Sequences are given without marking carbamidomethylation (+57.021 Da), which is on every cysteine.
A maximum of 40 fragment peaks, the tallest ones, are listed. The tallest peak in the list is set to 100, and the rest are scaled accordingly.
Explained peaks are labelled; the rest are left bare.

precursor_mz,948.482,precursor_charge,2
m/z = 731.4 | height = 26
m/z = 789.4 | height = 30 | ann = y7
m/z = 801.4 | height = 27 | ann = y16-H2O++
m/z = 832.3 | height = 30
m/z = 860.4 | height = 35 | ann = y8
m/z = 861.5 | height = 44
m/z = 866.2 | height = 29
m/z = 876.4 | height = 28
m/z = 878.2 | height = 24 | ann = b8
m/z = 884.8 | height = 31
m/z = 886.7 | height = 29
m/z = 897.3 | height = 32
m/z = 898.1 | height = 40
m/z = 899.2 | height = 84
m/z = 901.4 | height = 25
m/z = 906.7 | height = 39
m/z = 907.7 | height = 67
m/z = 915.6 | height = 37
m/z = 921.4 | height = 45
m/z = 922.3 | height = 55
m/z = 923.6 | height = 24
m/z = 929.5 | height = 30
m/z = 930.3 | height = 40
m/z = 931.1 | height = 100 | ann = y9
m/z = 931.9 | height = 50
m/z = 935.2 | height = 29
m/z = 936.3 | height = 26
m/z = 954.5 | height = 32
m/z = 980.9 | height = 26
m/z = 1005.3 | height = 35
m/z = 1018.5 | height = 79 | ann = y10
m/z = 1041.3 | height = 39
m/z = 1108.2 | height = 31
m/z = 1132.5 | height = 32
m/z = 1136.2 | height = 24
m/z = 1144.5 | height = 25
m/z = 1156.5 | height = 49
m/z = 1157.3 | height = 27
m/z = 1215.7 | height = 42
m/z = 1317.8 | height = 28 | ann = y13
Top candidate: FENTSDALSAATLLIDSK (prob. 45%); or FENTSDALSAATLIIDSK (prob. 15%)
Neutral mass: 1894.949 Da

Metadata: Proteins were digested with trypsin. Fragmentation was carried out by CID. Fragments were measured at unit resolution, so match them within 0.5 m/z.